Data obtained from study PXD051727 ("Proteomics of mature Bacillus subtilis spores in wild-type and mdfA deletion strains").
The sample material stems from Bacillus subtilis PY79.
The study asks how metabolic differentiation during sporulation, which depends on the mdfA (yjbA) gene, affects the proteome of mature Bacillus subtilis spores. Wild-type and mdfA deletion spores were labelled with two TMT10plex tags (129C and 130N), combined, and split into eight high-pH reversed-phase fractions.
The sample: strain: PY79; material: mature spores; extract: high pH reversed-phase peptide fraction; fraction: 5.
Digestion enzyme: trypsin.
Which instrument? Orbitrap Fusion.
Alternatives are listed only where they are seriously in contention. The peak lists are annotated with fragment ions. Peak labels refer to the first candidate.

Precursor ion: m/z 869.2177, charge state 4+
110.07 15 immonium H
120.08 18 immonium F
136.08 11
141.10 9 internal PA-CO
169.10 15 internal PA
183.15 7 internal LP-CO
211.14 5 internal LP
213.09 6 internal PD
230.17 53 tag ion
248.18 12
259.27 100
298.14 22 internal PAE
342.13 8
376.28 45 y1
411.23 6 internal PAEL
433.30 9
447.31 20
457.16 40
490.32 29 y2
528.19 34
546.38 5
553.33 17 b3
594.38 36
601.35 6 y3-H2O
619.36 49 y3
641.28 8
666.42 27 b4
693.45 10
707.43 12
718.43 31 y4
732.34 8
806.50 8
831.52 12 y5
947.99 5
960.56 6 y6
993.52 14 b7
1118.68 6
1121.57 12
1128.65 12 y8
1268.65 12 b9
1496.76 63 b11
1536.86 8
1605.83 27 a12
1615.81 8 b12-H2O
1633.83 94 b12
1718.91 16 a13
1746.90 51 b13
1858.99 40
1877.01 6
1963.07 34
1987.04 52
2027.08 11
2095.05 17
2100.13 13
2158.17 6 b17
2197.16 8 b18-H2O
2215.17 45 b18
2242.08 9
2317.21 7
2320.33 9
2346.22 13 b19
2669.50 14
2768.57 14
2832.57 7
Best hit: (tmt)-VSHLPDDQFLDHIIQLGGMPAELVENK(tmt)
Estimated confidence: near certain
Modifications: a TMT 6/10/11-plex tag on the N-terminus and a TMT 6/10/11-plex tag on K27 | Elemental formula: C150[13C]8H251N37[15N]2O46S | Bond coverage: 16 of 26 | Protein match: Surfactin synthase thioesterase subunit (srfAD, Q08788) | Residues: 124-150 | Organism: Bacillus subtilis